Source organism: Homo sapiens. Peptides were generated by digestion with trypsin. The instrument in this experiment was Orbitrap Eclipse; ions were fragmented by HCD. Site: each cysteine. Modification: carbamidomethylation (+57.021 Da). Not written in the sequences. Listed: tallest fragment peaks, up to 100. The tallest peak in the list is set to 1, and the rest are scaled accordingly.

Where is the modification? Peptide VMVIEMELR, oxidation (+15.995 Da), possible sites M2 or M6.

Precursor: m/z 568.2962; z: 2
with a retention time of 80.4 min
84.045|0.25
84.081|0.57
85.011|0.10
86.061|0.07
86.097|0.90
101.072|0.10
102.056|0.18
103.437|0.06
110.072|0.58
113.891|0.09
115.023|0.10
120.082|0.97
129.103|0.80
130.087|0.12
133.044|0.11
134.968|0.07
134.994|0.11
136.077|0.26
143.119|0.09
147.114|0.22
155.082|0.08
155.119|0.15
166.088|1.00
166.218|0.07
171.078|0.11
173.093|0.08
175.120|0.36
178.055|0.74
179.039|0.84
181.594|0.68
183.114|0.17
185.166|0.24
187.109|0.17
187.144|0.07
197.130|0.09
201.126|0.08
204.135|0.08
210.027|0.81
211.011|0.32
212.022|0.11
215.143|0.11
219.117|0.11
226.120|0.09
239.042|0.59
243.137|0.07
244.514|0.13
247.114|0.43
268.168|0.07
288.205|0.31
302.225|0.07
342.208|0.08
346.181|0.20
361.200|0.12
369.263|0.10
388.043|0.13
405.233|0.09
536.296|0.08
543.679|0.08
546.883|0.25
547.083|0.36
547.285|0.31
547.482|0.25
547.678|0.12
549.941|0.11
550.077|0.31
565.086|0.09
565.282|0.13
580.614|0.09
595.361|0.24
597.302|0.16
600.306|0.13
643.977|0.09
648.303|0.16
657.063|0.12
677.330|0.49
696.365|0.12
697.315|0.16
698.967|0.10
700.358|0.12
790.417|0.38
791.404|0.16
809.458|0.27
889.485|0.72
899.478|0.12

The modification must be on M2, not on M6, to fit b2 at 247.114, y5 at 677.330 and y7 at 889.485. The location is M2: VM(ox)VIEMELR.

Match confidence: confident, 99%
Labelled peaks:
  84.05 imm(E-H2O)
  86.10 imm(L/I)
  102.06 imm(E)
  175.12 y1
  183.11 b2-CH4SO
  219.12 a2
  247.11 b2
  288.21 y2
  346.18 b3
  536.30 precursor-CH4SO++
  677.33 y5
  790.42 y6
  889.49 y7